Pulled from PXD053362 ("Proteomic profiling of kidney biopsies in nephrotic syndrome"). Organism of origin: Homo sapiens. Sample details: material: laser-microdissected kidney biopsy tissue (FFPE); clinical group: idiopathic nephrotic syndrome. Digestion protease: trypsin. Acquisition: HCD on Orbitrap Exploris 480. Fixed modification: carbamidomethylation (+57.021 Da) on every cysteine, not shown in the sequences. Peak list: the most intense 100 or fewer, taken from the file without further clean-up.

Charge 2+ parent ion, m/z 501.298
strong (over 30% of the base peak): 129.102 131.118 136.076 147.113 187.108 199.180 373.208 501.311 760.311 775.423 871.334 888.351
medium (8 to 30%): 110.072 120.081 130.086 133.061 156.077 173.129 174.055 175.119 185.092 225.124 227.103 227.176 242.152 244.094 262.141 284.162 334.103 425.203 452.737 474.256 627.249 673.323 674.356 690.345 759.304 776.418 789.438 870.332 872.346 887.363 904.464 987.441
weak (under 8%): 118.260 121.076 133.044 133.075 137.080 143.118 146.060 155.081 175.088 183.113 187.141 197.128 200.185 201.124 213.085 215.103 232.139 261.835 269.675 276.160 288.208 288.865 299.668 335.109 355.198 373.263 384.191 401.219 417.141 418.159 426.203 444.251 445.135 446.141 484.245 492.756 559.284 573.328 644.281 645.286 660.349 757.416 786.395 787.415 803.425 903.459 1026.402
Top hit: LITTVTPEK
Match confidence: 99%
Modifications: none; Elemental formula: C45H80N10O15; Monoisotopic mass: 1000.5805 Da; Cleavages seen: 6 of 8; Species: Homo sapiens; Neutral mass: 1000.581 Da; Order not fixed by the main ion series: none
Annotated peaks: 147.113: y1 +K, 276.160: y2 +E, 373.208: y3 +P, 474.256: y4 +T, 573.328: y5 +V, 775.423: y7 +TT, 227.176: b2 +LI, 129.102: y1-H2O, 130.086: y1-NH3, 355.198: y3-H2O, 757.416: y7-H2O, 199.180: a2, 200.185: a2 iso1